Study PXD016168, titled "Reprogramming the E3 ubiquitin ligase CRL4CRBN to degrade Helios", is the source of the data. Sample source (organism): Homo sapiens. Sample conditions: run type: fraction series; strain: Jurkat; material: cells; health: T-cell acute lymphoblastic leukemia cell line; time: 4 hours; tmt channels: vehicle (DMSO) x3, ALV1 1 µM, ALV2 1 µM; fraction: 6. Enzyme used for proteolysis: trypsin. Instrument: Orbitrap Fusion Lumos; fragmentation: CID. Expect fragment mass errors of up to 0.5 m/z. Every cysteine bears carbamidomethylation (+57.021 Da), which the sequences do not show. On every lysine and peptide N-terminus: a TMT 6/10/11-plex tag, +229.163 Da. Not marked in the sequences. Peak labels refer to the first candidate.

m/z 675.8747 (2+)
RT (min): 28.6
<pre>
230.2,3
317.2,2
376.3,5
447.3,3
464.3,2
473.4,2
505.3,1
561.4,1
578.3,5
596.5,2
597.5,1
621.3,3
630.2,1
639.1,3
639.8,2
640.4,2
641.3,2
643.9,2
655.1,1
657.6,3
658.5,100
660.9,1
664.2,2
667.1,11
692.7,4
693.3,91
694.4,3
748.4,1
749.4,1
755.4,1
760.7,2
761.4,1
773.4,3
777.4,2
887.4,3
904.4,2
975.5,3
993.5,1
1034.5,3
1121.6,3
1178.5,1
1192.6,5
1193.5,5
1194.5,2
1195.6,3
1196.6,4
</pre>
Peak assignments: 376.3 y1 +K, 447.3 y2 +A, 658.5 y4 +PN, 1034.5 y7 +FND, 317.2 b1 +S, 464.3 b2 +F, 578.3 b3 +N, 693.3 b4 +D, 904.4 b6 +PN, 975.5 b7 +A, 640.4 y4-H2O, 667.1 p-H2O++, 694.4 b4 iso1
ID: SFNDPNAK
Confidence: 99%
Not ruled out: none in contention
Modified residues: only the fixed ones; Formula: C54[13C]8H97N13[15N]2O18; Calculated mass: 1349.7345 Da; Precursor mass error: +0.2 ppm; Explained intensity: 76%; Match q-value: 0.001; Termini: one end was not made by the enzyme